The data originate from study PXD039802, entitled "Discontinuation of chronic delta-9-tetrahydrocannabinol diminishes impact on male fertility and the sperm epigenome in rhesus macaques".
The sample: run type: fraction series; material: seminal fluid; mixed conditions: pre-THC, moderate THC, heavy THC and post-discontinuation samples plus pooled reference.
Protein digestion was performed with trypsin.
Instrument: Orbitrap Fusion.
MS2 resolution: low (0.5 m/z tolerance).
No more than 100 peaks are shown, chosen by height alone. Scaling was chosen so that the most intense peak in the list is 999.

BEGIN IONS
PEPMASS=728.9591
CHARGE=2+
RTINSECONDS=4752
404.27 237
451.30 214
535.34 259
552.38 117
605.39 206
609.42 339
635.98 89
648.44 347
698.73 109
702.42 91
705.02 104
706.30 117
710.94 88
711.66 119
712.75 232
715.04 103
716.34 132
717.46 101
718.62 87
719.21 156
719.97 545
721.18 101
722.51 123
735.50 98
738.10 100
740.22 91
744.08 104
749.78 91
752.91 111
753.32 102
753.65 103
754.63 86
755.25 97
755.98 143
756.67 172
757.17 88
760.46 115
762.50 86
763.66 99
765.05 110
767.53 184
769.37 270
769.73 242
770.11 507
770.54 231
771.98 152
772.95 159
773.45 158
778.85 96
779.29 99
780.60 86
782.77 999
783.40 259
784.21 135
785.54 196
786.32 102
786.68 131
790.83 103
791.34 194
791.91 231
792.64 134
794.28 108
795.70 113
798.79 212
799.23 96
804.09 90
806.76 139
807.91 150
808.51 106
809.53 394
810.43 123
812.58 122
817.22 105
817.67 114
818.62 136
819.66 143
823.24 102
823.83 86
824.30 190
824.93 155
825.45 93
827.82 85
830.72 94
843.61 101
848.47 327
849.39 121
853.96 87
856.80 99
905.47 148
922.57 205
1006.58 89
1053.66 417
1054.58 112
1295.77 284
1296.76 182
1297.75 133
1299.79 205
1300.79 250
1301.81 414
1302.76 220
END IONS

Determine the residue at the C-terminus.
K (lysine).

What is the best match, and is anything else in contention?
[TMTpro]-VMLSLGTK[TMTpro]
Probability: 0.99

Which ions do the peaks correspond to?
451.30 [y1 +K[TMTpro]] | 552.38 [y2 +T] | 609.42 [y3 +G] | 722.51 [y4 +L] | 809.53 [y5 +S] | 922.57 [y6 +L] | 1053.66 [y7 +M] | 404.27 [b1 +[TMTpro]-V] | 535.34 [b2 +M] | 648.44 [b3 +L] | 735.50 [b4 +S] | 848.47 [b5 +L] | 905.47 [b6 +G] | 1006.58 [b7 +T] | 719.97 [p-H2O++] | 810.43 [y5 isotope] | 849.39 [b5 isotope] | 1054.58 [y7 isotope]